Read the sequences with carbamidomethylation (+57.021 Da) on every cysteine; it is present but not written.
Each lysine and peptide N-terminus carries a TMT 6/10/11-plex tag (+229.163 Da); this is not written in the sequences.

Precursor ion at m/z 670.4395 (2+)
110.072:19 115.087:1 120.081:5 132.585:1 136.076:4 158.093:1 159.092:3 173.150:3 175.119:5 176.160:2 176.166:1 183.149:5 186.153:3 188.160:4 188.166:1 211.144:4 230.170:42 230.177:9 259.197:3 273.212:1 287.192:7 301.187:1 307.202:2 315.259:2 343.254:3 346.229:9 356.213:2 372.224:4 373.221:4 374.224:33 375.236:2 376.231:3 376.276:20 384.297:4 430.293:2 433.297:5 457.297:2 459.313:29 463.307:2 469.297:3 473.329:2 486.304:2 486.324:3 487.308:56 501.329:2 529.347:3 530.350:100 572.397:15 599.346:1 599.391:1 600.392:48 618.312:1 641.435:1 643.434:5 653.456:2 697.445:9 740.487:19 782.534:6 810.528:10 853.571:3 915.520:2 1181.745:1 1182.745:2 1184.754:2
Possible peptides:
1. GSLLPIPGK: 0.99
PTMs: only the fixed ones; Calculated mass: 1338.8641 Da; Precursor error: +0.3 ppm; Intensity explained: 78%; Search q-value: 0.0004
Fragment annotation: 376.276 (y1); 433.297 (y2); 530.350 (y3); 643.434 (y4); 740.487 (y5); 853.571 (y6); 287.192 (b1); 374.224 (b2); 487.308 (b3); 600.392 (b4); 697.445 (b5); 810.528 (b6); 356.213 (b2-H2O); 469.297 (b3-H2O); 259.197 (a1); 346.229 (a2); 459.313 (a3); 572.397 (a4); 782.534 (a6); 183.149 (internal LP-CO); 211.144 (internal LP); 230.170 (intact tag)

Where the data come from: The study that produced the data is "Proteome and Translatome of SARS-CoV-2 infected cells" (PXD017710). The sample is from Homo sapiens. Conditions of this sample: run type: fraction series; material: cells; fraction: 7. The proteins had been digested by trypsin. Peptides were fragmented with HCD and the spectra were recorded on Q Exactive HF.